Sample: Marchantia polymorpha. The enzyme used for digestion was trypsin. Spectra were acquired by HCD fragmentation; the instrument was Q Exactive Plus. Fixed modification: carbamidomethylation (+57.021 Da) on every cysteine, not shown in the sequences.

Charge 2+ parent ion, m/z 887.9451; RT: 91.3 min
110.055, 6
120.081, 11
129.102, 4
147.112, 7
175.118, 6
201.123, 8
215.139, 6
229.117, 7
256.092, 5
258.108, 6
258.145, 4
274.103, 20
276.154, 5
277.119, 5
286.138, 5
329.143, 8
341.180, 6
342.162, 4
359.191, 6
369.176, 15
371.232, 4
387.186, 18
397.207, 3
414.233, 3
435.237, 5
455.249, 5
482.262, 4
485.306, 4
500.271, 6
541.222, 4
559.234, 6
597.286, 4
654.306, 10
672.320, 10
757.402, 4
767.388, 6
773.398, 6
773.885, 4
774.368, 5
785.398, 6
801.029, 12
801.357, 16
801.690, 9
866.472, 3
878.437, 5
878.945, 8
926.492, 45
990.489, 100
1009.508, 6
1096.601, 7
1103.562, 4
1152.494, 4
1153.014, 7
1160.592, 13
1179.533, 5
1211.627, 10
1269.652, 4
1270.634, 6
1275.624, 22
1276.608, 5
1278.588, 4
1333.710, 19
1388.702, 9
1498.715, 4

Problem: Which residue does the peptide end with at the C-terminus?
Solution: Arginine (R).

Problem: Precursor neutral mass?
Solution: 1773.876 Da, where the mass equals 2 times (m/z − 1.00728).

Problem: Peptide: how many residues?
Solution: 16 residues in total.

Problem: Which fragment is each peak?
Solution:
175.118 → y1 +R
435.237 → y3 +M(+15.99)L
990.489 → y8
1103.562 → y9 +I
1160.592 → y10 +G
1275.624 → y11 +D
1388.702 → y12 +I
274.103 → b3 +GDT
387.186 → b4 +L
500.271 → b5 +I
672.320 → b7 +DG
785.398 → b8 +I
926.492 → y8-CH4SO
1096.601 → y10-CH4SO
1211.627 → y11-CH4SO
256.092 → b3-H2O
369.176 → b4-H2O
482.262 → b5-H2O
597.286 → b6-H2O
654.306 → b7-H2O
767.388 → b8-H2O
359.191 → a4
757.402 → a8
878.945 → precursor-H2O++
201.123 → internal ID-CO
215.139 → internal TL
229.117 → internal ID
286.138 → internal IDG
397.207 → internal GIPE

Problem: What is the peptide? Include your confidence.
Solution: GDTLIDGIPETLDM(+15.99)LR
Reliability: 99%
Lower-ranked matches: nothing close